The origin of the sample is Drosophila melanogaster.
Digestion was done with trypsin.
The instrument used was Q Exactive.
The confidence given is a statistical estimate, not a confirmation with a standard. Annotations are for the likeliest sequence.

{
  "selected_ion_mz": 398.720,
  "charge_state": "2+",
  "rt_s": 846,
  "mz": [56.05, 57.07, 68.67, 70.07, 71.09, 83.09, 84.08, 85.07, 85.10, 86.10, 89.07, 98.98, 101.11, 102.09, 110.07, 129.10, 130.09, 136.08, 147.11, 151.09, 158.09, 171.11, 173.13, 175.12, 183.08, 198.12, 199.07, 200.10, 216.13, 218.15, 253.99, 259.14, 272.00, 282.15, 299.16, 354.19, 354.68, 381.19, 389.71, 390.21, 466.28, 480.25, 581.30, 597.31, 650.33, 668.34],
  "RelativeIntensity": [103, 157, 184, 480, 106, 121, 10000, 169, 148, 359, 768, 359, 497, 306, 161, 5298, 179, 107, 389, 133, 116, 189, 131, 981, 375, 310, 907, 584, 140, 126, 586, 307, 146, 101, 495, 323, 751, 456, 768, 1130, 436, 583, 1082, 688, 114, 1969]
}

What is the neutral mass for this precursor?
Result 795.425 Da; calc: (m/z − 1.00728) × 2.

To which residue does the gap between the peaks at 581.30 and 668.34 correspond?
For a gap of 87.04, the match is serine (S), with residue mass 87.03.

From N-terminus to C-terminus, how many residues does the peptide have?
A total of 7 residues.

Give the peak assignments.
y1 +R: 175.12
y4 +GFT: 480.25
y5 +T: 581.30
y6 +S: 668.34
b2 +KS: 216.13
y1-NH3: 158.09
y2-NH3: 259.14
y5-H2O++: 282.15
y6-H2O: 650.33
b2-H2O: 198.12
a1: 101.11
prec-H2O++: 389.71
prec-NH3++: 390.21
immonium K-NH3: 84.08

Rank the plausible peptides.
KSTGFTR
Confidence: almost certain, 98%
Not ruled out: nothing close

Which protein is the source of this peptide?
LD45195p (Non2, Q9VZY0), residues 164 to 170.

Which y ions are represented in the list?
y1, y4, y5 and y6.

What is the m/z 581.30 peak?
Identity of m/z 581.30: y5 - the last 5 residues (TGFTR), charge 1+.